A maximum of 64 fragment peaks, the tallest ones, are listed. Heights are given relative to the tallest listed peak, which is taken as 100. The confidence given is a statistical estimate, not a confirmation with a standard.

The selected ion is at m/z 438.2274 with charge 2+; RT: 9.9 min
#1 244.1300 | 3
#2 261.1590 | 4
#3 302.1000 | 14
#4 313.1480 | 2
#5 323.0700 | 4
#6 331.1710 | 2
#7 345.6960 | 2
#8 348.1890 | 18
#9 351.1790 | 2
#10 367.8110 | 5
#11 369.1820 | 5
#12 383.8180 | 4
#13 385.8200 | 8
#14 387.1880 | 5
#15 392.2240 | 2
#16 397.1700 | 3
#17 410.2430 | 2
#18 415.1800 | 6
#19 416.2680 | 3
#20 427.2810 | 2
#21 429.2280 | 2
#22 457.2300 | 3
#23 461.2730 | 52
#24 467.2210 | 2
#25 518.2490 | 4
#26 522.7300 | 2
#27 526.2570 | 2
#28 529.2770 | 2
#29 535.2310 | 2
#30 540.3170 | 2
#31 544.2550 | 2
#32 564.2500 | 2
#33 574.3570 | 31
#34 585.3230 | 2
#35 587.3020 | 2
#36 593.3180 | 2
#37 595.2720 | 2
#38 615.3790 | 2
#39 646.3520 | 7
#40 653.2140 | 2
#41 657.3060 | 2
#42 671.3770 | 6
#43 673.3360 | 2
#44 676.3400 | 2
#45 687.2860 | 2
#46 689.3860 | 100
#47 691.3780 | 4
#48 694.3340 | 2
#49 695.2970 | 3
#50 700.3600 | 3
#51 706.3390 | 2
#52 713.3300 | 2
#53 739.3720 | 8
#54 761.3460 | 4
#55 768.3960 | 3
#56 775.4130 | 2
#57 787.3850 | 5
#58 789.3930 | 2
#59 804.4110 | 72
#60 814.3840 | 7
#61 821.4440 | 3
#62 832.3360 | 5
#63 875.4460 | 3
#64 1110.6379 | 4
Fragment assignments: y_2 +NK 261.1590 | y_3 +S 348.1890 | y_4 +I 461.2730 | y_5 +L 574.3570 | y_6 +D 689.3860 | y_7 +D 804.4110 | b_3 +ADD 302.1000 | b_4 +L 415.1800 | y_2-NH3 244.1300 | y_6-H2O 671.3770 | y_7-NH3 787.3850 | b_4-H2O 397.1700 | a_4 387.1880 | precursor-H2O^2 429.2280 | precursor 875.4460 | int(DDLI) 457.2300
Suggested sequence: ADDLISNK
Posterior probability: 99%
PTMs: none
Intensity explained: 70%
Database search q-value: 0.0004
Neutral mass: 874.440 Da
Order not fixed by the main ion series: N7-K8

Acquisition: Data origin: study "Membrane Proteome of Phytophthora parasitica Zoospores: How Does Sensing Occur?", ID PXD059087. Source species: Phytophthora nicotianae. Sample conditions: material: zoospore cell body membrane fraction; time: zoospore stage; medium: V8 liquid medium, then 2% water agar for 7 days, zoospores released in water; extract: membrane-enriched (Mem-PER), SDS-PAGE gel band in-gel tryptic digest. Cleaved with trypsin. The instrument in this experiment was timsTOF Pro.